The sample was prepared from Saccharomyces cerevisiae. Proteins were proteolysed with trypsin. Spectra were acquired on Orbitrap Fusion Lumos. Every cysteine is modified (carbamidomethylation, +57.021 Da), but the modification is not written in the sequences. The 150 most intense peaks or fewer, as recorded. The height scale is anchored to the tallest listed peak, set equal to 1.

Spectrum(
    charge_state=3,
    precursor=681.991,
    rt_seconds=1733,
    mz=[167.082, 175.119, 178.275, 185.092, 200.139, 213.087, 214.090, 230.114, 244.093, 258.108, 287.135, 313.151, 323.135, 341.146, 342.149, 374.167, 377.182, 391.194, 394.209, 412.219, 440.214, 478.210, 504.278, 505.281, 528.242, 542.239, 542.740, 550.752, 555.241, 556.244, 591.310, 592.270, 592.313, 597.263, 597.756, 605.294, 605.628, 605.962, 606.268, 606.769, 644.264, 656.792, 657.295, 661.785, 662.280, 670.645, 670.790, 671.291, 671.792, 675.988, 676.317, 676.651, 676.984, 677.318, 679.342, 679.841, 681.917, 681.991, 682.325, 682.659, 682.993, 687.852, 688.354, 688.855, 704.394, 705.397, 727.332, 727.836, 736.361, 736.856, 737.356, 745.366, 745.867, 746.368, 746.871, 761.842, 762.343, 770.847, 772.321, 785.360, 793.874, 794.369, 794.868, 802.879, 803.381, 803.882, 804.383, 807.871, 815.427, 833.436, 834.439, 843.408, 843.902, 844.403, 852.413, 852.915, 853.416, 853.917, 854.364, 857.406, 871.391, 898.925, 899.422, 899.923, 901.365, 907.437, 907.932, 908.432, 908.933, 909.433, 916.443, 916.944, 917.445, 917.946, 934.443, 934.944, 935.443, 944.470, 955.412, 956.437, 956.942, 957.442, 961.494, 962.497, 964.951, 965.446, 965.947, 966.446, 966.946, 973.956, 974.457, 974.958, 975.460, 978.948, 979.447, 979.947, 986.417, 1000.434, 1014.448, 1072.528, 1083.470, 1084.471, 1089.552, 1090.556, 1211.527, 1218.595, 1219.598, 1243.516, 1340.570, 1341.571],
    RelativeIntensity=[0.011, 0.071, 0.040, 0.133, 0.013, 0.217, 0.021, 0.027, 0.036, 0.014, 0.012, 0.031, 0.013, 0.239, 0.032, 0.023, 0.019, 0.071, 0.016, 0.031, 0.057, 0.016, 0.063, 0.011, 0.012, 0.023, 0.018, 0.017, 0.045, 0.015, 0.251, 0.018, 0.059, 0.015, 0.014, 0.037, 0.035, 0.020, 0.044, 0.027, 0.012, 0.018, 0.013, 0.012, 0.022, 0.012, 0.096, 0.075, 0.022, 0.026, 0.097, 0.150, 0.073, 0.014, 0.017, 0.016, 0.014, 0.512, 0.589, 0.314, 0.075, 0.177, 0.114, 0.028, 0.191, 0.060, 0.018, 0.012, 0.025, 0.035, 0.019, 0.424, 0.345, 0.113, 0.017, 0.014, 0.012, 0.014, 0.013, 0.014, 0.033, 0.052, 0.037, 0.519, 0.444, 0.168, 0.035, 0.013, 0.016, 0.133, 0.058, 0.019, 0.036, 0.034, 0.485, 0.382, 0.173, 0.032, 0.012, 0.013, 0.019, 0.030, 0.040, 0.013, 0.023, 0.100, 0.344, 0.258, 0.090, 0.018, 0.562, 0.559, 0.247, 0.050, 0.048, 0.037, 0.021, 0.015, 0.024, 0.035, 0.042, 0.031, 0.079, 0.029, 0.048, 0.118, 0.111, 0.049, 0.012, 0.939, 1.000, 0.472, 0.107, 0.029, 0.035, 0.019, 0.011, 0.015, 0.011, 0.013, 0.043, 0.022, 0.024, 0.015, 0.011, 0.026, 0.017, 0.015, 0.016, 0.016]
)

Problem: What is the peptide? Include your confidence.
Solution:
1) PDQVDDREQQELSLSER - 0.99

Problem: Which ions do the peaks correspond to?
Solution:
| m/z | ion |
|---|---|
| 974.46 | y16++ iso1 |
| 973.96 | y16++ |
| 682.33 | parent+++ iso1 |
| 916.44 | y15++ |
| 916.94 | y15++ iso1 |
| 802.88 | y13++ |
| 681.99 | parent+++ |
| 852.41 | y14++ |
| 974.96 | y16++ iso2 |
| 803.38 | y13++ iso1 |
| 745.37 | y12++ |
| 852.92 | y14++ iso1 |
| 745.87 | y12++ iso1 |
| 907.93 | y15-NH3++ |
| 682.66 | parent+++ iso2 |
| 908.43 | y15-NH3++ iso1 |
| 591.31 | y5 |
| 917.45 | y15++ iso2 |
| 341.15 | b3 |
| 213.09 | b2 |
| 704.39 | y6 |
| 687.85 | y11++ |
| 853.42 | y14++ iso2 |
| 803.88 | y13++ iso2 |
| 676.65 | parent-NH3+++ iso1 |
| 833.44 | y7 |
| 185.09 | a2 |
| 965.45 | y16-NH3++ |
| 688.35 | y11++ iso1 |
| 746.37 | y12++ iso2 |
| 965.95 | y16-NH3++ iso1 |
| 975.46 | y16++ iso3 |
| 907.44 | y15-H2O++ |
| 676.32 | parent-NH3+++ |
| 670.79 | b11++ |
| 908.93 | y15-NH3++ iso2 |
| 961.49 | y8 |
| 682.99 | parent+++ iso3 |
| 671.29 | b11++ iso1 |
| 676.98 | parent-NH3+++ iso2 |
| 391.19 | y3 |
| 175.12 | y1 |
| 504.28 | y4 |
| 705.40 | y6 iso1 |
| 592.31 | y5 iso1 |
| 834.44 | y7 iso1 |
| 440.21 | b4 |
| 794.37 | y13-NH3++ |
| 917.95 | y15++ iso3 |
| 966.45 | y16-NH3++ iso2 |
| 964.95 | y16-H2O++ |
| 555.24 | b5 |
| 606.27 | b10++ |
| 1083.47 | b9 |
| 794.87 | y13-NH3++ iso1 |
| 244.09 | DQ internal |
| 843.90 | y14-NH3++ |
| 804.38 | y13++ iso3 |
| 736.86 | y12-NH3++ |
| 844.40 | y14-NH3++ iso1 |
| 793.87 | y13-H2O++ |
| 853.92 | y14++ iso3 |
| 342.15 | b3 iso1 |
| 412.22 | a4 |
| 313.15 | a3 |
| 962.50 | y8 iso1 |
| 688.86 | y11++ iso2 |
| 606.77 | b10++ iso1 |
| 230.11 | EQ-CO internal |
| 675.99 | parent-H2O+++ |
| 1218.60 | y10 |
| 736.36 | y12-H2O++ |
| 1089.55 | y9 |
| 955.41 | b8 |
| 542.24 | b9++ |
| 374.17 | y3-NH3 |
| 1084.47 | b9 iso1 |
| 662.28 | b11-NH3++ |
| 671.79 | b11++ iso2 |
| 214.09 | b2 iso1 |
| 843.41 | y14-H2O++ |
| 737.36 | y12-NH3++ iso1 |
| 909.43 | y15-NH3++ iso3 |
| 542.74 | b9++ iso1 |
| 727.33 | b12++ |
| 1219.60 | y10 iso1 |
| 746.87 | y12++ iso3 |
| 679.34 | y11-NH3++ |
| 478.21 | b8++ |
| 1340.57 | b11 |
| 679.84 | y11-NH3++ iso1 |
| 815.43 | y7-H2O |
| 1341.57 | b11 iso1 |
| 1090.56 | y9 iso1 |
| 556.24 | b5 iso1 |
| 597.26 | b10-H2O++ |
| 944.47 | y8-NH3 |
| 761.84 | b13-H2O++ |
| 597.76 | b10-NH3++ |
| 770.85 | b13++ |
| 677.32 | parent-NH3+++ iso3 |
| 258.11 | EQ internal |
| 323.14 | b3-H2O |
| 1072.53 | y9-NH3 |
| 966.95 | y16-NH3++ iso3 |
| 287.14 | y2-NH3 |
| 727.84 | b12++ iso1 |
| 661.79 | b11-H2O++ |
| 762.34 | b13-H2O++ iso1 |
| 1211.53 | b10 |
| 505.28 | y4 iso1 |

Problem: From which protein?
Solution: DNA replication licensing factor MCM2 (MCM2, P29469), residues 93 to 109.

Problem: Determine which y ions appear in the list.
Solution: y1, y3, y4, y5, y6, y7, y8, y9, y10, y11, y12, y13, y14, y15 and y16.